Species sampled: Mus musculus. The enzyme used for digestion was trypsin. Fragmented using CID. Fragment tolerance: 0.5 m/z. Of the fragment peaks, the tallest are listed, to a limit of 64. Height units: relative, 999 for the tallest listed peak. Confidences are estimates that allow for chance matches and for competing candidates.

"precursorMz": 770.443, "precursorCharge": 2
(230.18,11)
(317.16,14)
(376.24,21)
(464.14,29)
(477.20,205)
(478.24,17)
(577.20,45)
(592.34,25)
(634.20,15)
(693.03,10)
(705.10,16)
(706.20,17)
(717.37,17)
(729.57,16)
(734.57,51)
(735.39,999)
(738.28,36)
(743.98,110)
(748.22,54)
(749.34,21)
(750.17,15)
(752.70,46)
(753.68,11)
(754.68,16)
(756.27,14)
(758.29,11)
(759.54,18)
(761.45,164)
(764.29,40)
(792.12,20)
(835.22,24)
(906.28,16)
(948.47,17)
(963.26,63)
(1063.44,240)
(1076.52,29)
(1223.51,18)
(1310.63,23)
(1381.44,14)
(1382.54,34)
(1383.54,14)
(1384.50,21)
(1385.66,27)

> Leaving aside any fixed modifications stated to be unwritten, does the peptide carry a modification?
Yes. Mods: a TMT 6/10/11-plex tag on the N-terminus and a TMT 6/10/11-plex tag on K10.

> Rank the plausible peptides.
* (+229.16)-SFLGNSLDTK(+229.16) (very high, 99%)

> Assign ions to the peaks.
[(376.24, "y_1"), (477.20, "y_2"), (592.34, "y_3"), (963.26, "y_7"), (1076.52, "y_8"), (464.14, "b_2"), (577.20, "b_3"), (748.22, "b_5"), (835.22, "b_6"), (1063.44, "b_8"), (761.45, "precursor-18^2"), (478.24, "y_2 isotope"), (749.34, "b_5 isotope")]

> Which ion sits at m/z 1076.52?
What appears at m/z 1076.52 is y_8, namely the last 8 residues (LGNSLDTK), charge 1+.

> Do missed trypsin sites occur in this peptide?
It has none.